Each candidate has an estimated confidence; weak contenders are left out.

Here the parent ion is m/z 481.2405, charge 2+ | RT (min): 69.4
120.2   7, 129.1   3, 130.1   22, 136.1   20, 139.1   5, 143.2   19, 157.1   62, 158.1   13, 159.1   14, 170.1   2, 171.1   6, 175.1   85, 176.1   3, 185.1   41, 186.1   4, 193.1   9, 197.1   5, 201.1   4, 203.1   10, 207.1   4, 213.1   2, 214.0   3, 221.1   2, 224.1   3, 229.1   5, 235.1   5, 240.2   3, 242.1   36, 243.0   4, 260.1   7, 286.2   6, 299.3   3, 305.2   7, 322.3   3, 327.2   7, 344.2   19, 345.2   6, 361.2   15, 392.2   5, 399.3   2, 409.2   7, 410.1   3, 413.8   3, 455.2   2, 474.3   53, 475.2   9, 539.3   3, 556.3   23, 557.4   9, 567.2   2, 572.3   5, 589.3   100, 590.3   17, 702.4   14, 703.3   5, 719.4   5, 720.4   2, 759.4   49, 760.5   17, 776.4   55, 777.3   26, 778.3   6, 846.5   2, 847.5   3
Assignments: 361.2 -> y2 | 474.3 -> y3 | 589.3 -> y4 | 702.4 -> y5 | 759.4 -> y6 | 846.5 -> y7 | 203.1 -> b2 | 260.1 -> b3 | 157.1 -> y1-H2O | 344.2 -> y2-NH3 | 572.3 -> y4-NH3 | 185.1 -> b2-H2O | 242.1 -> b3-H2O | 175.1 -> y1 or a2 | 159.1 -> W immonium | 475.2 -> y3 M+1 | 590.3 -> y4 M+1 | 703.3 -> y5 M+1 | 760.5 -> y6 M+1
Sequences that fit:
  DSGIDLWR	0.99
PTMs: none | Molecular formula: C42H64N12O14 | Monoisotopic mass: 960.4665 Da | Backbone bonds with an ion: 6 of 7 | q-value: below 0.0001 | Protein: Oxidoreductase, aldo/keto reductase family (MSMEI_6564, I7FNY1) | Residues: 344-351 | Organism: Mycolicibacterium smegmatis | Residues the ladder does not order: W7-R8

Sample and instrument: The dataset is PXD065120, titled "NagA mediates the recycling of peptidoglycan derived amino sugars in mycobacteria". Taxon: Mycolicibacterium smegmatis. Enzyme: trypsin. Spectra from Orbitrap Fusion. Fragment m/z values are accurate only to about 0.5.